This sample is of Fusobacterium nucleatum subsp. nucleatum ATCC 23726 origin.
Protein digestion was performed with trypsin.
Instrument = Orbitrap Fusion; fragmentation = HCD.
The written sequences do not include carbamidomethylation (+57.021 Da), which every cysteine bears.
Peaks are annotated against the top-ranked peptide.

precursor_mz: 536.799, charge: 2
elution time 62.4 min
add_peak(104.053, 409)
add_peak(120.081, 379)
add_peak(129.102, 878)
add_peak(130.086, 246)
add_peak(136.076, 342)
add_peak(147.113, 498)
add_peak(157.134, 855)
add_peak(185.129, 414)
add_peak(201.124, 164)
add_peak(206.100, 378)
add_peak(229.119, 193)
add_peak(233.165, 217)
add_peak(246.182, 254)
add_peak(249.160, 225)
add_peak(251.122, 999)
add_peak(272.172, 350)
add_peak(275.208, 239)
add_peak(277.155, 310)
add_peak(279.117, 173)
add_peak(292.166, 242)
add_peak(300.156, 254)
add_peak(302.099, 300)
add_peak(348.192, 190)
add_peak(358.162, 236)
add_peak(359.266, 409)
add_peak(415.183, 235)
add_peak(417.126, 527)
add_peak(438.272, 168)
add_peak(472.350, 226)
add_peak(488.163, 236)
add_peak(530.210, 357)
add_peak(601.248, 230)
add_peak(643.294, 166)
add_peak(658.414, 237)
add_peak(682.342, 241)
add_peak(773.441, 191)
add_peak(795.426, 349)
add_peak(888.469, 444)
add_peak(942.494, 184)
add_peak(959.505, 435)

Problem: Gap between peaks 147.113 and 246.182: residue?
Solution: For a gap of 99.069, the match is valine (V), with residue mass 99.068.

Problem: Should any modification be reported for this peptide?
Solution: No reportable modification.

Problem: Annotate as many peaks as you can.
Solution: 129.102 (y1-H2O) | 130.086 (y1-NH3) | 147.113 (y1) | 157.134 (a2) | 185.129 (b2) | 246.182 (y2) | 300.156 (b3) | 302.099 (ADD internal) | 359.266 (y3) | 415.183 (b4) | 417.126 (DDGE internal) | 472.350 (y4) | 601.248 (b6) | 658.414 (y6) | 773.441 (y7) | 888.469 (y8) | 959.505 (y9)

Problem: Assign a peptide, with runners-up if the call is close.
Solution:
1. IADDGEILVK [very high, 99%]

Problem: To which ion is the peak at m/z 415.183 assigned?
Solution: m/z 415.183 is due to b4, that is, the first 4 residues (IADD), charge 1+.

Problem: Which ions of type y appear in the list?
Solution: y1, y2, y3, y4, y6, y7, y8 and y9.